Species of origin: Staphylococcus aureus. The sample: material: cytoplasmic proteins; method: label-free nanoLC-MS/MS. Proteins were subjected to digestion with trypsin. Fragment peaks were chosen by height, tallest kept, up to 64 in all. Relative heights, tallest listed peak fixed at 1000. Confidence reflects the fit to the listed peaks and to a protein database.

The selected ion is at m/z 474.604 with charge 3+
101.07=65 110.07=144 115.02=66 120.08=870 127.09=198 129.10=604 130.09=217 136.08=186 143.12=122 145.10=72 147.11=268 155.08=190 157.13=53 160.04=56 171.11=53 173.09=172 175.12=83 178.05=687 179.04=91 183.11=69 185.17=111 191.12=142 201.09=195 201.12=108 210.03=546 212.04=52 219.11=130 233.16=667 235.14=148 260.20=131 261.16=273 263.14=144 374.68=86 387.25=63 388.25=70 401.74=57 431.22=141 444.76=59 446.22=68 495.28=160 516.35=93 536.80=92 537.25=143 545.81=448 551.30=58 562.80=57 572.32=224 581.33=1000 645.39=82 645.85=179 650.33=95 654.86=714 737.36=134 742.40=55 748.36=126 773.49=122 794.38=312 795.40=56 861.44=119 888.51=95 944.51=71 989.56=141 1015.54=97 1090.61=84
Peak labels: y1+ = 147.11 | y2+ = 260.20 | y4+ = 388.25 | y5+ = 516.35 | y6+ = 645.39 | y7+ = 773.49 | y7++ = 387.25 | y8+ = 888.51 | y8++ = 444.76 | y9+ = 989.56 | y9++ = 495.28 | y10+ = 1090.61 | y10++ = 545.81 | y11++ = 581.33 | y12++ = 654.86 | b2+ = 261.16 | y1-H2O+ = 129.10 | y1-NH3+ = 130.09 | y10-H2O++ = 536.80 | y11-H2O++ = 572.32 | y12-H2O++ = 645.85 | a2+ = 233.16 | int. AT-CO = 145.10 | int. AT-H2O = 155.08 | int. AT = 173.09 | int. FA-CO = 191.12 | int. FA = 219.11 | int. TTDK = 446.22 | immonium F = 120.08
Sequences that fit:
1) IFATTDKEKGALK, 0.99
PTMs: none
Chemical formula: C64H108N16O20
Calculated mass: 1420.7926 Da
Matched intensity: 61%
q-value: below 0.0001
Source protein: Glucose-6-phosphate isomerase (pgi, P64194)
Protein positions: 170-182
Precursor neutral mass: 1420.790 Da